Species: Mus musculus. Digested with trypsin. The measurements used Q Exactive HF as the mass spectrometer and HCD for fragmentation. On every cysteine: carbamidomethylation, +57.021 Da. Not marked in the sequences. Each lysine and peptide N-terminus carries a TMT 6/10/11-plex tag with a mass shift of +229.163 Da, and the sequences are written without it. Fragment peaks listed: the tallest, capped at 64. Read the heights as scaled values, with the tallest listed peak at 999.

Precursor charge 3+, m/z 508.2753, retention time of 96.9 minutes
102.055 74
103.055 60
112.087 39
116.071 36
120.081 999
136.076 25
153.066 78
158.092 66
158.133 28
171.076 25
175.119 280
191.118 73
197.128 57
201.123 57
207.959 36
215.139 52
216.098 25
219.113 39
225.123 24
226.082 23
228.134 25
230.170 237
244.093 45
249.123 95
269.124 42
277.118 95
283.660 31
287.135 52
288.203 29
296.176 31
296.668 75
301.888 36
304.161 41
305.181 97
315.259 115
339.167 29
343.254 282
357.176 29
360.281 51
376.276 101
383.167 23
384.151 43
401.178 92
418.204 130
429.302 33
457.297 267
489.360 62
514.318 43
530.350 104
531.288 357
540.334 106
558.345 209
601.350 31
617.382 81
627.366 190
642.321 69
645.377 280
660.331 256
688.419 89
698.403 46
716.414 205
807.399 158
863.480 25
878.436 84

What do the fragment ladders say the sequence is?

Precursor: m/z 508.2753; charge: 3+; neutral mass: 1521.804 Da.

Series: y; read from: C-terminus; start: water plus a proton (19.018):
y1 175.119: +156.101 = R
y2 304.161: +129.042 = E
y3 418.204: +114.043 = N
y4 531.288: +113.084 = L/I
y5 660.331: +129.043 = E
y6 807.399: +147.068 = F
y7 878.436: +71.037 = A
Taking the last y ion from MH+ leaves 644.38 = residues not identified by this step

b ladder, starting at 1.007 for a proton, read from the N-terminus:
b1 343.254: +342.247 = L/I with the terminal +229.16
b2 457.297: +114.043 = N
b3 558.345: +101.048 = T
b4 645.377: +87.032 = S
b5 716.414: +71.037 = A
b6 863.480: +147.066 = F

The match is the peptide INTSAFELNER. Its calculated mass is 1521.799 Da. The steps do not tell L from I, so the letters chosen there are not shown by the ladders.

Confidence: 0.99
Fragment matches: 102.055 imm E, 112.087 imm R-NH3, 120.081 imm F, 158.092 y1-NH3, 175.119 y1, 191.118 internal AF-CO, 216.098 internal NT, 219.113 internal AF, 226.082 internal NE-H2O, 228.134 internal LN, 230.170 tag ion, 244.093 internal NE, 249.123 internal FE-CO, 277.118 internal FE, 287.135 y2-NH3, 304.161 y2, 315.259 a1, 339.167 internal ELN-H2O, 343.254 b1, 357.176 internal ELN, 401.178 y3-NH3, 418.204 y3, 429.302 a2, 457.297 b2, 530.350 a3, 531.288 y4, 540.334 b3-H2O, 558.345 b3, 617.382 a4, 627.366 b4-H2O, 642.321 y5-H2O, 645.377 b4, 660.331 y5, 688.419 a5, 698.403 b5-H2O, 716.414 b5, 807.399 y6, 863.480 b6, 878.436 y7